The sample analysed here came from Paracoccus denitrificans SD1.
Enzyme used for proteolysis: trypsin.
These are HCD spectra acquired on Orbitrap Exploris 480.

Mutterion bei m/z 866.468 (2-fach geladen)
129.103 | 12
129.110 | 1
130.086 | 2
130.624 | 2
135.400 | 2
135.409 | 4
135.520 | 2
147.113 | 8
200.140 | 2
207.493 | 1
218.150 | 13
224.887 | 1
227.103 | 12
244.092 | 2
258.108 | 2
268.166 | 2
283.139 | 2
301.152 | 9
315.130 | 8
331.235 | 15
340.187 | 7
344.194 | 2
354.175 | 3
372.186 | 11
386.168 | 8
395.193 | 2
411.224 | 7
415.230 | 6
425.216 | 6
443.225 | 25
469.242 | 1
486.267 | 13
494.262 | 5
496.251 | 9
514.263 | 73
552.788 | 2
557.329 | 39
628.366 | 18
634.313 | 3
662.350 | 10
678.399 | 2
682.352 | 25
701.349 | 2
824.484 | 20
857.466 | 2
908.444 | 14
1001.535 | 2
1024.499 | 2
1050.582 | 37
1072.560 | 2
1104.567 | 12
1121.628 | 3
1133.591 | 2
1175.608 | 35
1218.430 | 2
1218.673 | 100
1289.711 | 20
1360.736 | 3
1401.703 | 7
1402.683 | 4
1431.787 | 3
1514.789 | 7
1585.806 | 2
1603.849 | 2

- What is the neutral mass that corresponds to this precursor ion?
  With 1.00728 as the proton mass, (m/z − 1.00728) × 2 = 1730.921 Da.

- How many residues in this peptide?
  The peptide has 18 residues.

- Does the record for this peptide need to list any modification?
  No modification to report.

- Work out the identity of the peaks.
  [(129.10, "y1-H2O+"), (130.09, "y1-NH3+"), (147.11, "y1+"), (200.14, "y2-H2O+"), (218.15, "y2+"), (227.10, "PE internal"), (244.09, "GDA internal"), (258.11, "DAA internal"), (268.17, "PVA internal"), (283.14, "b3-H2O+"), (301.15, "b3+"), (315.13, "GDAA internal"), (331.24, "y3+"), (340.19, "PEL internal"), (344.19, "a4+"), (354.18, "b4-H2O+"), (372.19, "b4+"), (395.19, "PAPE internal"), (411.22, "APEL internal"), (415.23, "a5+"), (425.22, "b5-H2O+"), (443.23, "b5+"), (486.27, "a6+"), (494.26, "PEPVA internal"), (496.25, "b6-H2O+"), (514.26, "b6+"), (552.79, "b12++"), (557.33, "y5+"), (628.37, "y6+"), (682.35, "b8+"), (701.35, "b15++"), (824.48, "y8+"), (857.47, "p-H2O++"), (908.44, "b10+"), (1050.58, "y10+"), (1104.57, "b12+"), (1121.63, "y11+"), (1175.61, "b13+"), (1218.67, "y12+"), (1289.71, "y13+"), (1360.74, "y14+"), (1401.70, "b15+"), (1431.79, "y15+"), (1514.79, "b16+"), (1585.81, "b17+"), (1603.85, "y17+")]

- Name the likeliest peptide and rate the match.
  KGDAAAPAPEPVAPELAK
Reliability: 99%
Lower-ranked matches: none

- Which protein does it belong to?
  L-erythro-3-methylmalyl-CoA dehydratase (Pden_0566, A1AZI4), residues 149 to 166.

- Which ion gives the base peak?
  m/z 1218.673, ion y12+, the last 12 residues (PAPEPVAPELAK), charge 1+.